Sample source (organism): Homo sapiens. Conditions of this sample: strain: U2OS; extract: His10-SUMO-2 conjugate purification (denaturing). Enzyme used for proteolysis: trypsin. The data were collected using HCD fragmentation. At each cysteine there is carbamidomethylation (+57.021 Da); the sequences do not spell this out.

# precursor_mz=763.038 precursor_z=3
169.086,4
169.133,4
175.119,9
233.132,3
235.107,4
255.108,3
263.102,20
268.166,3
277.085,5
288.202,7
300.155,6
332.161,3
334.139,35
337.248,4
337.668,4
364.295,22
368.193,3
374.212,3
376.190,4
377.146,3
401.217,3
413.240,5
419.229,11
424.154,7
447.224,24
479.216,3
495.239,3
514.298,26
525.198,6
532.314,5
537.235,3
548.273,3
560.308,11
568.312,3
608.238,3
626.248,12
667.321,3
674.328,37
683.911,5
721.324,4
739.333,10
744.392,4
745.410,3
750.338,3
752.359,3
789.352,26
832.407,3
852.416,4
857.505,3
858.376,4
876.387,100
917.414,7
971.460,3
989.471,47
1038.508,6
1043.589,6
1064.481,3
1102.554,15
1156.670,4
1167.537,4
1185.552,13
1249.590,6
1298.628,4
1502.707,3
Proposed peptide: FDALITTFEM[Oxidation]ILSDCPELR (99%)
Modifications: oxidation on M10 | Chemical formula: C101H159N23O33S2 | Theoretical neutral mass: 2286.0912 Da | Bonds covered: 13 of 18 | Protein match: Chromodomain-helicase-DNA-binding protein 8 (CHD8, Q9HCK8) | Taxon: Homo sapiens | Order not shown by the fragments: F1-D2, T6-E9, P16-E17
Fragment annotation: y1 175.119; y2 288.202; y4 514.298; y5 674.328; y5^2 337.668; y6 789.352; y7 876.387; y8 989.471; y8^2 495.239; y9 1102.554; y10 1249.590; b2 263.102; b3 334.139; b4 447.224; b5 560.308; b9 1038.508; b10 1185.552; b11 1298.628; y7-H2O 858.376; y8-H2O 971.460; b7-H2O 744.392; b10-H2O 1167.537; a2 235.107; a4 419.229; a5 532.314; int. EM[Oxidation] 277.085; int. DAL 300.155; int. M[Oxidation]IL 374.212; int. DALI 413.240; int. FEM[Oxidation] 424.154; int. TTFE 479.216; int. TFEM[Oxidation] 525.198; int. FEM[Oxidation]I 537.235